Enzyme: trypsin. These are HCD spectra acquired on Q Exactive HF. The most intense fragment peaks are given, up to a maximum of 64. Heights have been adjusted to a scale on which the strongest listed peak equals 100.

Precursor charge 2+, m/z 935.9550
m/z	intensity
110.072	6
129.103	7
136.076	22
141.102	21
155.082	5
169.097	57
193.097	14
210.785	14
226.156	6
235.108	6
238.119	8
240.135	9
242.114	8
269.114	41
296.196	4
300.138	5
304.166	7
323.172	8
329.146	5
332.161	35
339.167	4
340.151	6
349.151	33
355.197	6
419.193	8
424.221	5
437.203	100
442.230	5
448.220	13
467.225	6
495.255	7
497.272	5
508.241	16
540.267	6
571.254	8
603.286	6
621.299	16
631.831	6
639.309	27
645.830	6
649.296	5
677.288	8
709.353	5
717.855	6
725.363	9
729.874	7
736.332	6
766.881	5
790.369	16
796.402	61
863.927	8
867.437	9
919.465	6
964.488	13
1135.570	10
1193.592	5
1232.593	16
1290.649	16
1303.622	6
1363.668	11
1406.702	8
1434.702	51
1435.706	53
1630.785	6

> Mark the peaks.
136.076 [Y immonium]; 141.102 [internal AP-CO]; 155.082 [internal GP]; 169.097 [internal AP]; 226.156 [internal PK]; 235.108 [internal AY]; 240.135 [internal APA]; 242.114 [b3]; 269.114 [y2]; 300.138 [internal PMA]; 323.172 [internal PPQ]; 332.161 [internal PAY]; 339.167 [b4]; 340.151 [y3]; 419.193 [y4-H2O]; 424.221 [b9-NH3^2]; 437.203 [y4]; 467.225 [b5]; 495.255 [internal PPQTA]; 497.272 [internal PKPSS]; 508.241 [y5]; 571.254 [internal PSSPMA]; 621.299 [b7-H2O]; 639.309 [b7]; 717.855 [b15^2]; 736.332 [y7]; 766.881 [y15^2]; 863.927 [y17^2]; 1135.570 [b12]; 1232.593 [y12]; 1303.622 [y13]; 1363.668 [b14]; 1406.702 [a15]; 1434.702 [b15]; 1435.706 [b15 M+1]

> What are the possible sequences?
SGPPQTAPKPSSPMAPAYS (confidence 0.99)

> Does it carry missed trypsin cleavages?
No missed sites.

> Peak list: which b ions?
b3, b4, b5, b7, b12, b14 and b15.

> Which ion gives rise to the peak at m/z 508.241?
The peak at m/z 508.241 is the ion y5, which here means the last 5 residues (APAYS), charge 1+.

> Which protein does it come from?
PDZ and LIM domain protein 5-like isoform X1 (LOC116308055, A0A6P8J2Q6, Actinia tenebrosa), residues 146 to 164.